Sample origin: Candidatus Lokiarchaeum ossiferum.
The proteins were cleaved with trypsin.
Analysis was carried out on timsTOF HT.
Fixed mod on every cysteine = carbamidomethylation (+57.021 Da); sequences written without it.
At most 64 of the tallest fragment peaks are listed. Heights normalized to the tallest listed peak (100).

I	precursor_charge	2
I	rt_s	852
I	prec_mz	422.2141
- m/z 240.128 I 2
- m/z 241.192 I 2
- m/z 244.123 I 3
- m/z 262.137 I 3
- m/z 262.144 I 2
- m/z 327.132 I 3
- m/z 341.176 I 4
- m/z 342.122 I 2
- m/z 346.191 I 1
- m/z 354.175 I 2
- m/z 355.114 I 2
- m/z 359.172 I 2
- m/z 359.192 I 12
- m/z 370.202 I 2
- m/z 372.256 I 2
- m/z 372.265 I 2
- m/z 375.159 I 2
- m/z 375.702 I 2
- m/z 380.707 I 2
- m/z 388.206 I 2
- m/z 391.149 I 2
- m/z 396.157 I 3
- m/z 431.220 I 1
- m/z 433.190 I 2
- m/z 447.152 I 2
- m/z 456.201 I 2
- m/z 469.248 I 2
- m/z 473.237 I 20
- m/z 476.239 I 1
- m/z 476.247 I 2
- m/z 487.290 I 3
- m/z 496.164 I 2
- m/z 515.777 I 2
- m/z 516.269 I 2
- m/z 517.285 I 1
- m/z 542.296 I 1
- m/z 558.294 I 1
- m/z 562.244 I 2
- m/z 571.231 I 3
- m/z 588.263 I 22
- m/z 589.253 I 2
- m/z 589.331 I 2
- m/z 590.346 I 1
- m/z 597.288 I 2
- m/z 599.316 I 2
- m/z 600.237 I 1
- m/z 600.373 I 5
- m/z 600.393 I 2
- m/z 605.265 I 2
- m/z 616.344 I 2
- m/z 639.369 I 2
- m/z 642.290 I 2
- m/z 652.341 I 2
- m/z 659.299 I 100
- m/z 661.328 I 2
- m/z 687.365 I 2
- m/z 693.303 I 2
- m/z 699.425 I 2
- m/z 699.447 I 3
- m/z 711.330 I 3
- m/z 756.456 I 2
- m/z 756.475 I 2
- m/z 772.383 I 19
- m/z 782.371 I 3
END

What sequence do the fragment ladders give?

Neutral mass 842.414 Da (precursor m/z 422.2141, 2+).

y series from the C-terminal end, starting value H2O + H+ (19.018):
y2 262.137: +243.119 = a gap that fits D + K, or G + W, or R + S (order open)
y3 359.192: +97.055 = P
y4 473.237: +114.045 = N
y5 588.263: +115.026 = D
y6 659.299: +71.036 = A
y7 772.383: +113.084 = L/I
Final y -> MH+: 71.04 = A

Result: ALADNP(243.119 Da), incomplete where a mass is shown. Any L could be I.

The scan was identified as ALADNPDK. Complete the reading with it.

DK weighs 243.122, for the gap of 243.119.
Peptide mass: 842.413 Da (calculated).

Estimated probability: 99%
Fragment assignments: y2 at 262.137, internal-DNP at 327.132, y3 at 359.192, y4 at 473.237, y5-17 at 571.231, y5 at 588.263, y6 at 659.299, y7 at 772.383